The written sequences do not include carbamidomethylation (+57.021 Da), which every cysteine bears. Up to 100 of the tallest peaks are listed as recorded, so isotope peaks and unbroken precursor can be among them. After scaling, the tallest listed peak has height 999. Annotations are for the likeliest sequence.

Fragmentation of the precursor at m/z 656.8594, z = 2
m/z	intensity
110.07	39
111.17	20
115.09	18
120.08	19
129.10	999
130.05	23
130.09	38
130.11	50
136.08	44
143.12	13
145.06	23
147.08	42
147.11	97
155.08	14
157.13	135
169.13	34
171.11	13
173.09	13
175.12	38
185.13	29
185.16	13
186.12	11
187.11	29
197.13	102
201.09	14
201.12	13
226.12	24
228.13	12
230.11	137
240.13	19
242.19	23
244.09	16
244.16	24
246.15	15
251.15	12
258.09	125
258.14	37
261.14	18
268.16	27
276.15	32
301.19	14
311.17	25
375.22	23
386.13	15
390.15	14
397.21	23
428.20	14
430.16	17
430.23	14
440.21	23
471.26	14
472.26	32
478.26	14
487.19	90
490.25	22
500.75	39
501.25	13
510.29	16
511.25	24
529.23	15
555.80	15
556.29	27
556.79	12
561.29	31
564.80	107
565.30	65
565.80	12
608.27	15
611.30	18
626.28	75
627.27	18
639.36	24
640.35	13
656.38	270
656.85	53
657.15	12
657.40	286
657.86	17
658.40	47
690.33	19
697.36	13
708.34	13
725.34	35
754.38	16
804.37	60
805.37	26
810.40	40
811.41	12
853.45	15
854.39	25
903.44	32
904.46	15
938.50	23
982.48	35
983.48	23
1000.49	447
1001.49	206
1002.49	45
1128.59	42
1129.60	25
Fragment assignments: 147.11: y1+ +K | 276.15: y2+ +E | 375.22: y3+ +V | 490.25: y4+ +D | 561.29: y5+ +A | 690.33: y6+ +E | 804.37: y7+ +N | 903.44: y8+ +V | 1000.49: y9+ +P | 500.75: y9++ | 1128.59: y10+ +K | 564.80: y10++ | 185.13: b2+ +AI | 938.50: b9+ | 129.10: y1-H2O+ | 130.09: y1-NH3+ | 258.14: y2-H2O+ | 982.48: y9-H2O+ | 555.80: y10-H2O++ | 556.29: y10-NH3++ | 157.13: a2+ | 656.85: prec++ | 311.17: PVN internal | 440.21: PVNE internal | 511.25: PVNEA internal | 626.28: PVNEAD internal | 130.11: y1-H2O+ M+1 | 501.25: y9++ M+1 | 565.30: y10++ M+1 | 565.80: y10++ M+2 | 805.37: y7+ M+1 | 983.48: y9-H2O+ M+1 | 1001.49: y9+ M+1 | 1002.49: y9+ M+2 | 1129.60: y10+ M+1
Best candidate: AIKPVNEADVEK (99%)
Modified residues: none | Molecular formula: C57H97N15O20 | Precursor mass error: +0.6 ppm | Share of listed intensity explained: 57% | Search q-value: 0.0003

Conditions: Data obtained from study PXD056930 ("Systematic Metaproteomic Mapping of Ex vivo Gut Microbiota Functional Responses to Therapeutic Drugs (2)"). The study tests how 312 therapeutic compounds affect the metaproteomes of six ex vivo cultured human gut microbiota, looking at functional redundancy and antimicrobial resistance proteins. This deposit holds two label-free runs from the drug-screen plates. The sample: organism: human gut metagenome; material: feces (ex vivo cultured gut microbiota). enzyme=trypsin. Fragmentation was carried out by HCD, with Orbitrap Exploris 480 as the instrument.